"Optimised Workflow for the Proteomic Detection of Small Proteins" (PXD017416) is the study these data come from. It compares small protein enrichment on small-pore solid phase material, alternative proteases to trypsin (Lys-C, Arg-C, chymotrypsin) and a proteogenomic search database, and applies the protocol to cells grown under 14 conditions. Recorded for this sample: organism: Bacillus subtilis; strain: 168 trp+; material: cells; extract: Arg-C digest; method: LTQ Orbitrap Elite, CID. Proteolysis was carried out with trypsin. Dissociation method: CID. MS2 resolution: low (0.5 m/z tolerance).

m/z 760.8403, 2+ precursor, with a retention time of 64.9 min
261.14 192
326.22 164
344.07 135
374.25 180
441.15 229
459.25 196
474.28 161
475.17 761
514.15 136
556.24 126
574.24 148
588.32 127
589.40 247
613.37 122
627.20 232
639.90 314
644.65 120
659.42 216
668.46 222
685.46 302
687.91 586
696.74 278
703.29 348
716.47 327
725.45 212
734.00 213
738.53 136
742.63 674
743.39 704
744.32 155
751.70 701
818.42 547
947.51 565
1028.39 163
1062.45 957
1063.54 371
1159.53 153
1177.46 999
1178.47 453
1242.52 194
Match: AGGGTN[Deamidated]N[Deamidated]EDDLTLGGK, confident
Mods: deamidation on N6 and deamidation on N7
Chemical formula: C60H97N17O29
Theoretical neutral mass: 1519.6638 Da
Matched intensity: 70%
Measured neutral mass: 1519.666 Da
Peaks accounted for: {"1177.46": "y11", "1062.45": "y10", "475.17": "y5", "751.70": "parent-18^2+", "947.51": "y9", "818.42": "y8", "1178.47": "y11 13C", "1063.54": "y10 13C", "703.29": "b8 or y7", "639.90": "y12^2+", "696.74": "y14^2+", "589.40": "y11^2+", "441.15": "b6-18", "668.46": "y13^2+", "725.45": "y15^2+", "459.25": "b6", "1242.52": "b13-18", "261.14": "y3", "374.25": "y4", "326.22": "b5-18", "1028.39": "b11-18", "474.28": "y9^2+", "1159.53": "y11-18", "574.24": "b7", "344.07": "b5", "588.32": "y6", "556.24": "b7-18"}